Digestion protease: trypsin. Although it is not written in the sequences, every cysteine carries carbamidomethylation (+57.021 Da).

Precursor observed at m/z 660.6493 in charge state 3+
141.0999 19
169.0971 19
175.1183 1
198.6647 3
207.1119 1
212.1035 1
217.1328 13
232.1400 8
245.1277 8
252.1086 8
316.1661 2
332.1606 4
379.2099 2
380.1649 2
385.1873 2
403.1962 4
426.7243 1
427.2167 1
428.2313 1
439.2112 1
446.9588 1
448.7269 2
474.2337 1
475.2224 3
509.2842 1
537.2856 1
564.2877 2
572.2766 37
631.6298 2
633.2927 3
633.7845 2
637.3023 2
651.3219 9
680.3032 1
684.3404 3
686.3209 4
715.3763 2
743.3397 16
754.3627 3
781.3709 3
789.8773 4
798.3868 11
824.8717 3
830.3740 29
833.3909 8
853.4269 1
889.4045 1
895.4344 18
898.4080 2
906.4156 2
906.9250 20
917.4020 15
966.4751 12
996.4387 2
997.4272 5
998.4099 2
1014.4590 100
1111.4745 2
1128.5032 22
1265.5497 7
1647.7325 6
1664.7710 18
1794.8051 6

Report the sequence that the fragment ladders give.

Neutral precursor mass: 1978.926 Da, from m/z 660.6493 at charge 3+.

y ions read from the C-terminal end; the starting point is water plus a proton (19.018):
y1 175.1183: +156.1005 = R
y2 232.1400: +57.0217 = G
y4 475.2224: +243.0824 = tentatively D + Q, or E + N, or G + W, order unknown
y5 572.2766: +97.0542 = P
y6 686.3209: +114.0443 = N
y7 743.3397: +57.0188 = G
y8 830.3740: +87.0343 = S
y9 917.4020: +87.0280 = S
y10 1014.4590: +97.0570 = P
y11 1128.5032: +114.0442 = N
y12 1265.5497: +137.0465 = H
y 1664.7710: +399.2213 = residues not identified by this step
Subtract the last y ion from the whole peptide (MH+): 315.16 = residues not identified by this step

b ions: N-terminus first, starting mass one proton (1.007):
b2 169.0971: +168.0898 = tentatively A + P, order unknown
b3 316.1661: +147.0690 = F
b4 403.1962: +87.0301 = S
b5 474.2337: +71.0375 = A
b7 715.3763: +241.1426 = tentatively L/I + Q, order unknown
b9 966.4751: +251.0988 = tentatively H + N, order unknown

Sequence with mass gaps: (168.0898 Da)FSA(241.1426 Da)HNPSSGNP(243.0824 Da)GR.

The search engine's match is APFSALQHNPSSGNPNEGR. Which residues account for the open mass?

168.0898: AP, 168.090 by calculation
241.1426: LQ, 241.143 by calculation
243.0824: NE, 243.086 by calculation
Peptide mass: 1978.925 Da (calculated).

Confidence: 99%
Annotated peaks: 175.1183 = y1 | 232.1400 = y2 | 475.2224 = y4 | 572.2766 = y5 | 686.3209 = y6 | 743.3397 = y7 | 830.3740 = y8 | 917.4020 = y9 | 1014.4590 = y10 | 1128.5032 = y11 | 1265.5497 = y12 | 1664.7710 = y16 | 906.4156 = y17 2+ | 169.0971 = b2 | 316.1661 = b3 | 403.1962 = b4 | 474.2337 = b5 | 715.3763 = b7 | 426.7243 = b8 2+ | 966.4751 = b9 | 996.4387 = y10-H2O | 997.4272 = y10-NH3 | 1111.4745 = y11-NH3 | 1647.7325 = y16-NH3 | 1794.8051 = y17-NH3 | 385.1873 = b4-H2O | 141.0999 = a2 | 212.1035 = internal-NP | 217.1328 = internal-PF-CO | 245.1277 = internal-PF | 252.1086 = internal-HN | 332.1606 = internal-PFS | 379.2099 = internal-LQH | 380.1649 = internal-QHN